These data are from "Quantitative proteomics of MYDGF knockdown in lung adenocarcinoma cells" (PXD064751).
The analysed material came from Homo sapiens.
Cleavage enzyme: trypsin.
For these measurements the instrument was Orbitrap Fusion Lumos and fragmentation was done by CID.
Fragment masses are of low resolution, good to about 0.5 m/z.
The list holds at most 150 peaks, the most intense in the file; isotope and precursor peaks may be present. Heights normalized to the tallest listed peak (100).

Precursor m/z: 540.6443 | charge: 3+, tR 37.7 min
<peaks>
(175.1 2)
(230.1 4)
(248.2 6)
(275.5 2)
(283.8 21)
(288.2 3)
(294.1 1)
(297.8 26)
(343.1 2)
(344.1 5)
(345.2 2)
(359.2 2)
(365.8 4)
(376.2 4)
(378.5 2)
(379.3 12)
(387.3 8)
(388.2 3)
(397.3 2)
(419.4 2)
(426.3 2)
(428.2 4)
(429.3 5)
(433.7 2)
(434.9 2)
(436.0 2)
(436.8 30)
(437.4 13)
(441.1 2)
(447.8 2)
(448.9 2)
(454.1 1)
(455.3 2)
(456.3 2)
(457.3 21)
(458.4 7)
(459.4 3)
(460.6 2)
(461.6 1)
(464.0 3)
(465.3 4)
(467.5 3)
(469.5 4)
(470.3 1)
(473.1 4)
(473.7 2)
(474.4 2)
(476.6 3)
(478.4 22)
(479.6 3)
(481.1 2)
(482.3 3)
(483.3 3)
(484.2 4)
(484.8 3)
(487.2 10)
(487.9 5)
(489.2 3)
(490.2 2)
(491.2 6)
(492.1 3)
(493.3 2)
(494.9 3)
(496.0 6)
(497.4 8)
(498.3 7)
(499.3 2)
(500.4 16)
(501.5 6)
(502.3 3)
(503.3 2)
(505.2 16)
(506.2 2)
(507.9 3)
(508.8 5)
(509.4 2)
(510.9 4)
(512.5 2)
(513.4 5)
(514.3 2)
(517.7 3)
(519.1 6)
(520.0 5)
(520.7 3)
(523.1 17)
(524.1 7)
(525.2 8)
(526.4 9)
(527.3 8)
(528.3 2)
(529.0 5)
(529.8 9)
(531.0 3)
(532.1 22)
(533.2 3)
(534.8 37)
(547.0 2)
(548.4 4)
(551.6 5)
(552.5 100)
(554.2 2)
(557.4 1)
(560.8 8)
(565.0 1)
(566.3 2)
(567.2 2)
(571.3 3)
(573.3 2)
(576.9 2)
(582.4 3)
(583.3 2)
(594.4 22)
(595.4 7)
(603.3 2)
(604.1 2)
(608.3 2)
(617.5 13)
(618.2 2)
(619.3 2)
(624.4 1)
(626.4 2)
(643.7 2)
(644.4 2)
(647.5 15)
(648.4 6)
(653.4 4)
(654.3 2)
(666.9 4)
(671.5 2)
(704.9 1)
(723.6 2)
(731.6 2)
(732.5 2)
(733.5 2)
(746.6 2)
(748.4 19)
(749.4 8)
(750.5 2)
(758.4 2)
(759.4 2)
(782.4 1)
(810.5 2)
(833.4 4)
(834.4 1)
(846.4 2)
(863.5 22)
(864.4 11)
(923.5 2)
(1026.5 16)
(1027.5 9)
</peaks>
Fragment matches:
y2 288.2
b3++ 297.8
b1 344.1
b4++ 379.3
y3 387.3
y3 isotope 388.2
a2 429.3
b5++ 436.8
b2 457.3
b2 isotope 458.4
b6-H2O++ 478.4
b6++ 487.2
y4 500.4
y4 isotope 501.5
p-H2O+++ 534.8
b3 594.4
b3 isotope 595.4
b8++ 617.5
y5 647.5
y5 isotope 648.4
y6 748.4
y6 isotope 749.4
y7 863.5
y7 isotope 864.4
y8 1026.5
y8 isotope 1027.5
Peptide: [TMT6plex]-NLHYDTFLVIR
Match confidence: 0.99
Close rivals: none close
Explained intensity: 40%
Bonds covered: 9 of 10
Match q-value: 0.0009
Protein match: VIP36-like protein (LMAN2L, Q9H0V9)
Residues the ladder does not order: I10-R11